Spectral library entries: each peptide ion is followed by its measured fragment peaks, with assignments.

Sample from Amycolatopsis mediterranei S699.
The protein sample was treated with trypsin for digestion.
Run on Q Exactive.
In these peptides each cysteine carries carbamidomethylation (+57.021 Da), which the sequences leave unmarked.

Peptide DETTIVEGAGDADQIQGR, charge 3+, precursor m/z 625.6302
(129.066 10%) = internal-GA
(129.102 15%)
(136.076 14%)
(158.092 5%) = y1-NH3+
(159.076 6%) = internal-EG-CO
(173.092 4%)
(175.120 26%) = y1+
(181.061 14%)
(185.092 15%)
(185.165 15%) = internal-IV-CO
(187.071 17%) = internal-EG
(187.143 18%) = internal-TI-CO
(197.128 4%) = internal-TI-H2O
(199.071 10%)
(199.181 3%)
(201.123 14%) = internal-VE-CO
(210.026 10%)
(212.102 4%)
(213.160 6%) = internal-IV
(215.138 16%) = internal-TI
(217.082 65%) = a2+
(229.118 18%) = internal-VE
(232.140 68%) = y2+
(244.092 26%) = internal-DQ
(245.076 68%) = b2+
(245.100 4%)
(249.123 4%)
(258.146 3%)
(277.118 11%)
(286.105 4%)
(286.140 15%) = internal-VEG
(292.169 3%)
(297.117 7%)
(298.176 20%) = internal-TTI-H2O
(301.114 12%) = internal-GAGD
(302.096 4%) = internal-DAD
(315.131 11%) = internal-ADQ
(316.187 4%) = internal-TTI
(328.115 22%) = b3-H2O+
(329.180 5%)
(342.192 4%)
(343.171 13%) = y3-NH3+
(346.123 17%) = b3+
(348.158 5%)
(357.177 4%) = internal-DQI
(359.120 5%) = internal-GDAD
(360.198 100%) = y3+
(372.150 3%)
(411.150 47%)
(429.161 72%) = b4-H2O+
(431.157 3%)
(447.171 18%) = b4+
(473.283 73%) = y4+
(475.282 3%)
(483.183 4%)
(487.179 4%)
(497.225 4%)
(514.256 3%)
(524.235 12%)
(529.228 4%)
(535.256 5%) = y11-H2O++
(542.244 36%) = b5-H2O+
(560.256 14%) = b5+
(561.290 12%)
(562.304 3%)
(584.317 28%) = y5-NH3+
(601.341 64%) = y5+
(616.228 5%)
(623.301 4%)
(633.236 3%)
(641.310 11%) = b6-H2O+
(648.335 3%)
(659.324 11%) = b6+
(699.346 13%) = y6-NH3+
(716.368 80%) = y6+
(724.360 20%)
(728.303 4%)
(733.365 5%)
(770.363 11%) = b7-H2O+
(787.407 53%) = y7+
(803.383 4%)
(804.390 12%)
(827.373 11%) = b8-H2O+
(850.401 10%)
(853.401 14%)
(884.419 4%) = y8-H2O+
(902.435 28%) = y8+
(924.443 5%)
(941.431 5%)
(942.434 6%) = y9-NH3+
(943.423 4%)
(959.453 60%) = y9+
(974.492 9%)
(1030.494 5%) = y10+
(1031.494 6%) = y10+ isotope
(1070.499 4%)
(1087.515 32%) = y11+
(1199.540 4%) = y12-NH3+
(1216.549 12%) = y12+
(1217.547 12%) = y12+ isotope
Posterior probability: 99%